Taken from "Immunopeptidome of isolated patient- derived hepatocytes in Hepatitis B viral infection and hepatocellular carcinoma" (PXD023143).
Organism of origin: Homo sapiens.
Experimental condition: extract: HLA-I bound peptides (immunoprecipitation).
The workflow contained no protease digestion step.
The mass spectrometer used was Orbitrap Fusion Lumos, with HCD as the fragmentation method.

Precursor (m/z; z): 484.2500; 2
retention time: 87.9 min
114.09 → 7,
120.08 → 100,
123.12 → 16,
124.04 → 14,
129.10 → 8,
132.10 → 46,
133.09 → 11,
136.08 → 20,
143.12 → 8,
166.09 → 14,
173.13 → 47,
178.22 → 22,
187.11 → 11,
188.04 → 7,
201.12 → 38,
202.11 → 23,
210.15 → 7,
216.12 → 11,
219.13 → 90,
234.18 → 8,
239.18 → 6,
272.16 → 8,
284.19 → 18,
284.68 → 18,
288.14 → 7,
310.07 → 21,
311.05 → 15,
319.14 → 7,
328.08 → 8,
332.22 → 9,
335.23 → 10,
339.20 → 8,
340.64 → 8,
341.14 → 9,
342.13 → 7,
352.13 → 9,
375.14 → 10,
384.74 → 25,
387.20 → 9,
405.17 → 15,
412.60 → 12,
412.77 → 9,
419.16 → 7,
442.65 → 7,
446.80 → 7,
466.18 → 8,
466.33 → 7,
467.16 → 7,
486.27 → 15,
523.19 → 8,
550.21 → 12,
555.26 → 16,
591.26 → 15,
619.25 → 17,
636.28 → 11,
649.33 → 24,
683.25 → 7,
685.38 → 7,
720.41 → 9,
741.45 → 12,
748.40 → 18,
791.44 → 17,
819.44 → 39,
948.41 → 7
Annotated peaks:
* 114.09 = y1-18
* 120.08 = Imm-F
* 132.10 = y1
* 201.12 = y2-18
* 219.13 = y2
* 288.14 = b3-64
* 319.14 = internal FNG
* 332.22 = y3
* 352.13 = b3
* 466.18 = b4
* 523.19 = b5
* 619.25 = b6-17
* 636.28 = b6
Peptide call: GM(ox)FNGIISI
Match probability: 0.99
Runners-up: none
Elemental formula: C43H70N10O13S; Backbone bonds with an ion: 6 of 8; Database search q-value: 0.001; Protein match: Intraflagellar transport protein 122 homolog (IFT122, Q9HBG6); Protein's organism: Homo sapiens; Observed mass: 966.485 Da; Order not fixed by the main ion series: G1-F3